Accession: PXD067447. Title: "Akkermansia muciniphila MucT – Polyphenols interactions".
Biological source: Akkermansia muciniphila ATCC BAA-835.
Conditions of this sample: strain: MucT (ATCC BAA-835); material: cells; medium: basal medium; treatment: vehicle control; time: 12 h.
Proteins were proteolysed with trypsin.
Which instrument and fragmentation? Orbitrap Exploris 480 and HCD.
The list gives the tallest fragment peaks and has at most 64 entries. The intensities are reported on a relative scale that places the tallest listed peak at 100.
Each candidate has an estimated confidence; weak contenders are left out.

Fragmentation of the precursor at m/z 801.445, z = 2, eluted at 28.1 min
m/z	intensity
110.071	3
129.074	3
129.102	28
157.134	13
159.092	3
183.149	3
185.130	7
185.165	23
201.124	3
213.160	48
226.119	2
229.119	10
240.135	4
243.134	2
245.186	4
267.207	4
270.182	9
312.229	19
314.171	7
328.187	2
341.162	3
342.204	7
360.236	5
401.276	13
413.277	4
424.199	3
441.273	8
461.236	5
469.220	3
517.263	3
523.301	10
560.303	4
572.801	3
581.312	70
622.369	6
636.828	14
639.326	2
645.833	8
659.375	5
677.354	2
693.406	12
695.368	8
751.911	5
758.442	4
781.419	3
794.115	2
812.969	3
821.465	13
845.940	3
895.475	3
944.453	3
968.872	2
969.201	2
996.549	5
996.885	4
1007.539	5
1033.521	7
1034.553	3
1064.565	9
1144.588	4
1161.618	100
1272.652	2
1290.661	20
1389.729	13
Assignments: y3 (360.236); y4 (523.301); y5 (622.369); y6 (693.406); y7 (821.465); y8 (1007.539); y9 (1064.565); y10 (1161.618); y10^2+ (581.312); y11 (1290.661); y11^2+ (645.833); y12 (1389.729); y12^2+ (695.368); y13^2+ (751.911); b2 (213.160); b3 (312.229); b4 (441.273); b7 (781.419); y1-H2O (129.102); y10-NH3 (1144.588); y10-NH3^2+ (572.801); y11-H2O (1272.652); y11-H2O^2+ (636.828); a2 (185.165); a4 (413.277); VE-CO internal (201.124); VE internal (229.119); PGW internal (341.162); LVE internal (342.204); PGWQ internal (469.220); PGWQAV internal (639.326); imm(W) (159.092)
Call: VLVEPGWQAVYGRK 99%
Mods: none | Chemical formula: C75H116N20O19 | Bonds covered: 11 of 13 | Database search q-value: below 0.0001 | Organism: Akkermansia muciniphila